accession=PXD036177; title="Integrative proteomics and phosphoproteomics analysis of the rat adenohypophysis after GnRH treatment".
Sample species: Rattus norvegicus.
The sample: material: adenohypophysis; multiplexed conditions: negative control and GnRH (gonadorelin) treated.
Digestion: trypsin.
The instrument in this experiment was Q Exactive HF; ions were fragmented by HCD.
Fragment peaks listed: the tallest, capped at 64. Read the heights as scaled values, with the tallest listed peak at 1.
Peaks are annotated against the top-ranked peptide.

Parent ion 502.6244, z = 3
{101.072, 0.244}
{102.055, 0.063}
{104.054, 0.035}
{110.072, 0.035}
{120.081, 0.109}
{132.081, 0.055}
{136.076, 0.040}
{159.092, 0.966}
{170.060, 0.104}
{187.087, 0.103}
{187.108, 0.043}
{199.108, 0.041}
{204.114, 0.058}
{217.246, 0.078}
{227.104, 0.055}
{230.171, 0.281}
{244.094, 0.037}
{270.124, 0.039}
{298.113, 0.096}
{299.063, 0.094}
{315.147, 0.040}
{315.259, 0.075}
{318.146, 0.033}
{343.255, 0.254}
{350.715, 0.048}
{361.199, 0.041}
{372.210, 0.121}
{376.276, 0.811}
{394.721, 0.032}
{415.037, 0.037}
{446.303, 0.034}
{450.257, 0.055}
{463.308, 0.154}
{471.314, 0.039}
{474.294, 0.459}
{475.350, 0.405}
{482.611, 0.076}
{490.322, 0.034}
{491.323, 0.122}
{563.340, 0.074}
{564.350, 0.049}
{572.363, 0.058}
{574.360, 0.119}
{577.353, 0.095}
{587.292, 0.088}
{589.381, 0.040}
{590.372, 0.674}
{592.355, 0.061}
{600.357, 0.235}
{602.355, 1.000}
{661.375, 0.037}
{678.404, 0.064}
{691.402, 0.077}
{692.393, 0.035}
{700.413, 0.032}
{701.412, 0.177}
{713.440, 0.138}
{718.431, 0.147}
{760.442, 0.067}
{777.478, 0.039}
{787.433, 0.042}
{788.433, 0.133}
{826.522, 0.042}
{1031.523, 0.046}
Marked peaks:
376.276  y1 +K(tmt)
475.350  y2 +V
590.372  y3 +D
718.431  y4 +Q
343.255  b1 +(tmt)-I
474.294  b2 +M
602.355  b3 +Q
788.433  b4 +W
1031.523  b6 +QD
572.363  y3-H2O
350.715  y4-H2O 2+
315.259  a1
446.303  a2
574.360  a3
760.442  a4
244.094  internal QD
315.147  internal QW
101.072  immonium Q
104.054  immonium M
159.092  immonium W
230.171  tag ion
Match: (tmt)-IMQWQDVK(tmt)
Match probability: 0.99
Elemental formula: C63[13C]8H114N14[15N]2O17S | Theoretical neutral mass: 1504.8478 Da | Matched intensity: 66% | Residues the ladder does not order: none
Apparently also in the isolation window: (tmt)-LQEILTNSK(tmt)/3 at m/z 501.98, with y2 463.308, b2 471.314, y3 577.353, b3 600.357, y4 678.404, b4 713.440, b5 826.522